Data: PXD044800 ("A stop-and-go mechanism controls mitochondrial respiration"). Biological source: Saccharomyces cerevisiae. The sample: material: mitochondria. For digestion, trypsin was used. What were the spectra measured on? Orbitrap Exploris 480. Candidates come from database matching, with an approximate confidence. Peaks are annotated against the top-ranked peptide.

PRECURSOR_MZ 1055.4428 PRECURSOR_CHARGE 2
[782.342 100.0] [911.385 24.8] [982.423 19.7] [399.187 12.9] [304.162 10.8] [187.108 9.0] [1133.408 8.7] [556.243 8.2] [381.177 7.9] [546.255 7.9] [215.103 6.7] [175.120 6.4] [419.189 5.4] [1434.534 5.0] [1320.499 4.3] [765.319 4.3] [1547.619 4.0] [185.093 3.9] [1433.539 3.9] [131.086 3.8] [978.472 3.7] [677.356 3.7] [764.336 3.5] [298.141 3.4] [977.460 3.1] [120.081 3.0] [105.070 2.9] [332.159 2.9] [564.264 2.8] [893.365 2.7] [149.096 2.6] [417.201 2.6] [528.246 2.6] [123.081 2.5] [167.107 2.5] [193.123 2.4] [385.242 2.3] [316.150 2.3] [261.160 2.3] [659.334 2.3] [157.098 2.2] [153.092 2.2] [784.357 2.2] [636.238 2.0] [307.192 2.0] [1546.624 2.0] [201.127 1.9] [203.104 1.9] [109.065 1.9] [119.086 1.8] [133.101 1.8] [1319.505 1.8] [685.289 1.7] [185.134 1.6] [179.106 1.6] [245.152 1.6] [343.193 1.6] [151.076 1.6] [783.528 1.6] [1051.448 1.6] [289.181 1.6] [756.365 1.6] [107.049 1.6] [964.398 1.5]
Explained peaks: 175.12 = y1 +R; 304.16 = y2 +E; 419.19 = y3 +D; 556.24 = y4 +H; 685.29 = y5 +E; 782.34 = y6 +P; 911.39 = y7 +E; 982.42 = y8 +A; 1133.41 = y9 +C(triox); 1319.51 = y10 +W; 1433.54 = y11 +N; 1546.62 = y12 +L; 215.10 = b2 +DV; 316.15 = b3 +T; 417.20 = b4 +T; 564.26 = b5 +F; 677.36 = b6 +L; 764.34 = y6-18; 765.32 = y6-17; 298.14 = b3-18; 399.19 = b4-18; 546.26 = b5-18; 659.33 = b6-18; 187.11 = a2; 185.09 = int. TT-18; 203.10 = int. TT; 261.16 = int. FL; 120.08 = imm. F; 1434.53 = y11 M+1
Call: DVTTFLNWC(triox)AEPEHDER 90%
Molecular formula: C89H128N24O34S | Precursor mass error: -1.7 ppm | Intensity explained: 76% | Protein: Cytochrome c1, heme protein, mitochondrial (CYT1, P07143) | Position in protein: 250-266 | Taxon: Saccharomyces cerevisiae | Measured neutral mass: 2108.871 Da